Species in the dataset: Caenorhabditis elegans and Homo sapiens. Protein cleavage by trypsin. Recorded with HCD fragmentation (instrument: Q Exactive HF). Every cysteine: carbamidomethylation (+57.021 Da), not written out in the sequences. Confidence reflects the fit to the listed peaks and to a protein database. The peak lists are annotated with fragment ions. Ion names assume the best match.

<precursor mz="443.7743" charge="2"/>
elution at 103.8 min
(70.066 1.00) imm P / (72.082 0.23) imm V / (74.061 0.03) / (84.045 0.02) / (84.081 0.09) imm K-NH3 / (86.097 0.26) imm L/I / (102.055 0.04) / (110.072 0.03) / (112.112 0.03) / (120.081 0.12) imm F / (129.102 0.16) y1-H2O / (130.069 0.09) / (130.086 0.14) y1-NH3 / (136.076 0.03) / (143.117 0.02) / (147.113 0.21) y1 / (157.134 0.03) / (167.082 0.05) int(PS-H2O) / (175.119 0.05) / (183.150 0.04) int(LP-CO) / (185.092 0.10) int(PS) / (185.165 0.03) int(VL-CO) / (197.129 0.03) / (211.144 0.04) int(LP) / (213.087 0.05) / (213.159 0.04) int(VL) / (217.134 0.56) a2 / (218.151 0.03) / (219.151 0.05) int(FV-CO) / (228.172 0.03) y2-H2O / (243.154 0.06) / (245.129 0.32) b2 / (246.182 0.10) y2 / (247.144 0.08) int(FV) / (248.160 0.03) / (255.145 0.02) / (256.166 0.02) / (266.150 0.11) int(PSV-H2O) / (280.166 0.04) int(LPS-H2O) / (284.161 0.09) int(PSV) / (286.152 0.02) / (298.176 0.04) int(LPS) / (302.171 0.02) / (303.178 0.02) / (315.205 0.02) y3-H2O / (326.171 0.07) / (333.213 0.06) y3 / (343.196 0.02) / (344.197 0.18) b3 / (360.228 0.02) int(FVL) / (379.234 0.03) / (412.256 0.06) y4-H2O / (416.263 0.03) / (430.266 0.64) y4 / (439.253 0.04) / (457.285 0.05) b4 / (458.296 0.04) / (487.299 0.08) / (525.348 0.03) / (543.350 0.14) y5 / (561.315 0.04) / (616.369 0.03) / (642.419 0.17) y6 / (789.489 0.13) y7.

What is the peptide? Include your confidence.
PFVLPSVK
ID confidence: near certain